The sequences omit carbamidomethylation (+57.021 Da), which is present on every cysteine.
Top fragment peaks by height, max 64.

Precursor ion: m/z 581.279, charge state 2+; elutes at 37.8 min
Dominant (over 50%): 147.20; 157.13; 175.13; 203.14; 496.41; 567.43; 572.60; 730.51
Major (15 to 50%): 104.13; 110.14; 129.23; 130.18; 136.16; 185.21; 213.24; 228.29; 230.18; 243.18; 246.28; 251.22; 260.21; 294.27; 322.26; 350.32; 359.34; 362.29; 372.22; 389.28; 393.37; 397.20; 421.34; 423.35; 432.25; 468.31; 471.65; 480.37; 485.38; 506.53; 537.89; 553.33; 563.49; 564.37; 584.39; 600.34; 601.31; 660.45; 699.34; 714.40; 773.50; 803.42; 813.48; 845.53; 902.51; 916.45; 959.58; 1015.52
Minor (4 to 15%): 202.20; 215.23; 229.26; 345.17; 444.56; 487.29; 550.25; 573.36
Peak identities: 147.20 = y1 +K, 246.28 = y2 +V, 359.34 = y3 +L, 496.41 = y4 +H, 567.43 = y5 +A, 730.51 = y6 +Y, 845.53 = y7 +D, 423.35 = y7^2+, 959.58 = y8 +N, 480.37 = y8^2+, 537.89 = y9^2+ +D, 203.14 = b2 +SD, 432.25 = b4 +ND, 803.42 = b7 +YAH, 916.45 = b8 +L, 1015.52 = b9 +V, 129.23 = y1-18, 228.29 = y2-18, 185.21 = b2-18, 175.13 = a2, 572.60 = prec-18^2+, 110.14 = Imm-H, 136.16 = Imm-Y
First choice: SDNDYAHLVK
Match confidence: 99%
Formula: C50H76N14O18
Intensity explained: 53%
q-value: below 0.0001
Neutral mass: 1160.543 Da
Residues the ladder does not order: none

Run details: The sample was obtained from Salmonella phage SPN3US. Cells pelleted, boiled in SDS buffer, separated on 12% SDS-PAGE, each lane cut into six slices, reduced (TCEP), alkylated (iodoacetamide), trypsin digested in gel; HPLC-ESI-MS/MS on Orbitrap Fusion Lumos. The proteins underwent trypsin digestion. Spectra from Orbitrap Fusion Lumos. Low-resolution MS/MS; allow 0.5 m/z on fragment masses.